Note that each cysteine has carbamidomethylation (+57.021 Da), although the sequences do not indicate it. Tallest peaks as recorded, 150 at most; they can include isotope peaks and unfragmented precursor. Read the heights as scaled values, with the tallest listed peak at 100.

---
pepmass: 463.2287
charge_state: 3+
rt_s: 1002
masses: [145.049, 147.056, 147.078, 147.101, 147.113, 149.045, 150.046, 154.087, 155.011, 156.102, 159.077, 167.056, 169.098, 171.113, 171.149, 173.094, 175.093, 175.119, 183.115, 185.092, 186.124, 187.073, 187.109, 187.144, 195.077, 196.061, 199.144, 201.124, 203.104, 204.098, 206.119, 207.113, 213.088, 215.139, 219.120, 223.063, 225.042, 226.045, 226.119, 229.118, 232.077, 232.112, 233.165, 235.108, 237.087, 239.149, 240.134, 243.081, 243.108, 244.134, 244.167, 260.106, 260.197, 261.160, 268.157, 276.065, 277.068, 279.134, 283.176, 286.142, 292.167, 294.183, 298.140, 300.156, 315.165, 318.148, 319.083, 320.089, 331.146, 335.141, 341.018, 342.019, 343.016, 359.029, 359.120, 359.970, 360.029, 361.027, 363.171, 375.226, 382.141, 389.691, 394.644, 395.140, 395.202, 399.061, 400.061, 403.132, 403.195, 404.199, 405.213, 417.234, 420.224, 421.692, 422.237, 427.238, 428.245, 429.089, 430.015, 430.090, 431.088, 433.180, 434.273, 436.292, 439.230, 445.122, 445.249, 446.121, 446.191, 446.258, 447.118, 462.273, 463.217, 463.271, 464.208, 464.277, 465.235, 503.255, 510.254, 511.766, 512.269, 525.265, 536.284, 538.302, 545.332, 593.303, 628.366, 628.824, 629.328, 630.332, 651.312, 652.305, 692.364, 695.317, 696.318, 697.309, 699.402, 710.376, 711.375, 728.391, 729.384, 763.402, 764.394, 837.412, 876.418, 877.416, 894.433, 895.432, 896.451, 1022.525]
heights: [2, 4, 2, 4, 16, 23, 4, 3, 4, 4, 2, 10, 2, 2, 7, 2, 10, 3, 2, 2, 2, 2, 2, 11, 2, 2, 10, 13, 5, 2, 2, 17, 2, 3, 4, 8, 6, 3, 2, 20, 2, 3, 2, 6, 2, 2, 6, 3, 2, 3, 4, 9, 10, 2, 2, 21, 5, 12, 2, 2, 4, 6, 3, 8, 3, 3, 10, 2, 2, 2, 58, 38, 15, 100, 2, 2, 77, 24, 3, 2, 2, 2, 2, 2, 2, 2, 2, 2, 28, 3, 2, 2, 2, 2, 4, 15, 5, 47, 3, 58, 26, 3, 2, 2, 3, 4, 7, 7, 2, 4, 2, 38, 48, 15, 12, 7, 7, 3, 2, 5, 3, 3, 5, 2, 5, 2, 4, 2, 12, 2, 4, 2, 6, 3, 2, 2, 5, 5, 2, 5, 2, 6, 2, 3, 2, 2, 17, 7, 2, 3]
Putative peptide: MAYKGSVDNGAFK [90%]
PTMs: none; Molecular formula: C61H94N16O19S; Calculated monoisotopic mass: 1386.6602 Da; Explained intensity: 8%; Bond coverage: 11 of 12; Residues whose order the peaks leave open: S6-V7
Assignments: 147.113 = y1; 175.093 = a2; 183.115 = y3++; 294.183 = y2; 405.213 = y4-NH3; 422.237 = y4; 503.255 = y10-NH3++; 511.766 = y10++; 512.269 = y10++ M+1; 536.284 = y5; 593.303 = y11++; 628.824 = y12++; 651.312 = y6; 837.412 = y8; 876.418 = y9-H2O; 877.416 = y9-NH3; 894.433 = y9; 895.432 = y9 M+1; 1022.525 = y10
Further peaks fit a co-eluting peptide: YAM[Oxidation]VADIK/2 at m/z 463.74, with 235.108 = b2; 260.197 = y2; 375.226 = y3; 382.141 = b3; 446.258 = y4; 545.332 = y5; 692.364 = y6; 763.402 = y7

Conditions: Enzyme used for proteolysis: trypsin. Tandem mass spectra were obtained on Orbitrap Exploris 240 by means of HCD fragmentation.